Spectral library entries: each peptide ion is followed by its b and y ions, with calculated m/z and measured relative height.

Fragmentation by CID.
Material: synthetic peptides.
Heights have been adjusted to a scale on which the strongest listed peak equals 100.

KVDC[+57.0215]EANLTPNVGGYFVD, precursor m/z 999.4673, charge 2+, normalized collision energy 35
• m/z 380.182, height 2, annotation y3
• m/z 632.271, height 2, annotation b5
• m/z 657.288, height 5, annotation y6
• m/z 703.308, height 6, annotation b6
• m/z 756.356, height 3, annotation y7
• m/z 809.880, height 6, annotation b15^2
• m/z 817.351, height 8, annotation b7
• m/z 870.399, height 2, annotation y8
• m/z 883.414, height 19, annotation b16^2
• m/z 930.435, height 50, annotation b8
• m/z 932.949, height 36, annotation b17^2
• m/z 967.452, height 100, annotation y9
• m/z 1031.483, height 88, annotation b9
• m/z 1068.500, height 45, annotation y10
• m/z 1181.584, height 4, annotation y11
• m/z 1242.578, height 4, annotation b11
• m/z 1295.627, height 4, annotation y12
• m/z 1341.647, height 25, annotation b12
• m/z 1366.664, height 2, annotation y13
• m/z 1398.668, height 4, annotation b13
• m/z 1455.690, height 3, annotation b14
• m/z 1618.753, height 7, annotation b15

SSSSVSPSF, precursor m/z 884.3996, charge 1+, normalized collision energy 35
• m/z 253.118, height 3, annotation y2
• m/z 349.135, height 2, annotation b4
• m/z 350.171, height 52, annotation y3
• m/z 437.203, height 100, annotation y4
• m/z 448.204, height 4, annotation b5
• m/z 535.236, height 32, annotation b6
• m/z 536.271, height 5, annotation y5
• m/z 623.304, height 6, annotation y6
• m/z 632.289, height 5, annotation b7
• m/z 710.336, height 15, annotation y7
• m/z 719.321, height 22, annotation b8
• m/z 797.368, height 1, annotation y8

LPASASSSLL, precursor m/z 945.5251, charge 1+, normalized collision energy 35
• m/z 369.213, height 2, annotation b4
• m/z 440.250, height 8, annotation b5
• m/z 506.282, height 2, annotation y5
• m/z 527.282, height 4, annotation b6
• m/z 577.319, height 10, annotation y6
• m/z 614.314, height 10, annotation b7
• m/z 664.351, height 15, annotation y7
• m/z 701.346, height 35, annotation b8
• m/z 735.388, height 7, annotation y8
• m/z 814.430, height 100, annotation b9
• m/z 832.441, height 30, annotation y9

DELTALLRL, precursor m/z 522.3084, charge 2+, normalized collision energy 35
• m/z 245.077, height 12, annotation b2
• m/z 288.203, height 13, annotation y2
• m/z 343.732, height 1, annotation y6^2
• m/z 358.161, height 9, annotation b3
• m/z 400.274, height 4, annotation y7^2
• m/z 401.287, height 14, annotation y3
• m/z 456.761, height 100, annotation b8^2
• m/z 459.209, height 11, annotation b4
• m/z 514.371, height 19, annotation y4
• m/z 530.246, height 2, annotation b5
• m/z 585.408, height 12, annotation y5
• m/z 643.330, height 10, annotation b6
• m/z 686.456, height 17, annotation y6
• m/z 756.414, height 9, annotation b7
• m/z 799.540, height 13, annotation y7
• m/z 912.515, height 18, annotation b8

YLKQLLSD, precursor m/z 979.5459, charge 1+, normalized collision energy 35
• m/z 405.250, height 3, annotation b3
• m/z 533.308, height 18, annotation b4
• m/z 575.304, height 6, annotation y5
• m/z 646.392, height 26, annotation b5
• m/z 703.398, height 23, annotation y6
• m/z 759.476, height 100, annotation b6
• m/z 816.483, height 2, annotation y7
• m/z 846.508, height 62, annotation b7

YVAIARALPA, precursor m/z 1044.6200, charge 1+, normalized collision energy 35
• m/z 334.176, height 12, annotation b3
• m/z 447.260, height 5, annotation b4
• m/z 518.297, height 18, annotation b5
• m/z 527.330, height 4, annotation y5
• m/z 598.367, height 8, annotation y6
• m/z 674.398, height 84, annotation b6
• m/z 711.451, height 9, annotation y7
• m/z 745.436, height 48, annotation b7
• m/z 782.488, height 7, annotation y8
• m/z 858.520, height 100, annotation b8
• m/z 881.557, height 2, annotation y9
• m/z 955.572, height 22, annotation b9

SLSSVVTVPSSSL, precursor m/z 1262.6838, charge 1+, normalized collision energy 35
• m/z 393.198, height 4, annotation y4
• m/z 490.251, height 63, annotation y5
• m/z 573.324, height 15, annotation b6
• m/z 589.319, height 26, annotation y6
• m/z 674.372, height 15, annotation b7
• m/z 690.367, height 26, annotation y7
• m/z 773.440, height 100, annotation b8
• m/z 789.435, height 19, annotation y8
• m/z 888.504, height 4, annotation y9
• m/z 1044.557, height 11, annotation b11
• m/z 1062.568, height 7, annotation y11
• m/z 1131.589, height 30, annotation b12

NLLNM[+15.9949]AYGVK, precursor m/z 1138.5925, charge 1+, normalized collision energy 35
• m/z 341.218, height 5, annotation b3
• m/z 455.261, height 3, annotation b4
• m/z 466.266, height 35, annotation y4
• m/z 537.303, height 32, annotation y5
• m/z 602.297, height 7, annotation b5
• m/z 673.334, height 11, annotation b6
• m/z 684.339, height 26, annotation y6
• m/z 798.381, height 51, annotation y7
• m/z 836.397, height 26, annotation b7
• m/z 893.419, height 38, annotation b8
• m/z 911.466, height 100, annotation y8
• m/z 992.487, height 60, annotation b9
• m/z 1024.550, height 11, annotation y9

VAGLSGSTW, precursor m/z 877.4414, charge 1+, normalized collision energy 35
• m/z 306.145, height 11, annotation y2
• m/z 341.218, height 6, annotation b4
• m/z 393.177, height 9, annotation y3
• m/z 428.250, height 15, annotation b5
• m/z 450.198, height 9, annotation y4
• m/z 485.272, height 65, annotation b6
• m/z 537.230, height 67, annotation y5
• m/z 572.304, height 37, annotation b7
• m/z 650.314, height 24, annotation y6
• m/z 673.352, height 91, annotation b8
• m/z 707.336, height 100, annotation y7
• m/z 778.373, height 13, annotation y8